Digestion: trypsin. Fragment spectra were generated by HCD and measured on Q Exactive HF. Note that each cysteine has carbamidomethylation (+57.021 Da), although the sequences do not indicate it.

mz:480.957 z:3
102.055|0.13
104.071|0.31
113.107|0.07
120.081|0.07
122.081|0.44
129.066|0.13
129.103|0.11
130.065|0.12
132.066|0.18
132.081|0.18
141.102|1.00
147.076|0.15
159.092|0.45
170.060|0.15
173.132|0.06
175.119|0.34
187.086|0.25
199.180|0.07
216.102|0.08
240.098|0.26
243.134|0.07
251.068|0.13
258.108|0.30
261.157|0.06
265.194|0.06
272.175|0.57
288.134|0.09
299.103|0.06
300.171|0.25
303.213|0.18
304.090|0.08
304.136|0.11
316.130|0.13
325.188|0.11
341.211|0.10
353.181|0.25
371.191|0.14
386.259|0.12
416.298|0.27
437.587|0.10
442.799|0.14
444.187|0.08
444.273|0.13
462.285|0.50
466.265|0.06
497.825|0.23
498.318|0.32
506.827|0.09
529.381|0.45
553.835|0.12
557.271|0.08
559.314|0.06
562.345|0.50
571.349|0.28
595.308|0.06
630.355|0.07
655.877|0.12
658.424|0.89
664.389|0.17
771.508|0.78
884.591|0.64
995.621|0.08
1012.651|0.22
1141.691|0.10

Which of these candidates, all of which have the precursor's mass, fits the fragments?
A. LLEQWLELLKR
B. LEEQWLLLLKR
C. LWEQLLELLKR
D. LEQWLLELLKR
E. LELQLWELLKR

Option C, LWEQLLELLKR.

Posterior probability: 99%
Annotation:
102.055  immonium E
159.092  immonium W
175.119  y1
240.098  internal EQ-H2O
243.134  internal LE
258.108  internal EQ
265.194  y4 2+
272.175  a2
288.134  internal WE-CO
300.171  b2
303.213  y2
316.130  internal WE
353.181  internal EQL-H2O
371.191  internal EQL
386.259  y6 2+
416.298  y3
442.799  y7 2+
444.187  internal WEQ
497.825  y8-H2O 2+
498.318  y8-NH3 2+
506.827  y8 2+
529.381  y4
557.271  b4
562.345  y9-H2O 2+
571.349  y9 2+
655.877  y10-NH3 2+
658.424  y5
664.389  y10 2+
771.508  y6
884.591  y7
995.621  y8-NH3
1012.651  y8
1141.691  y9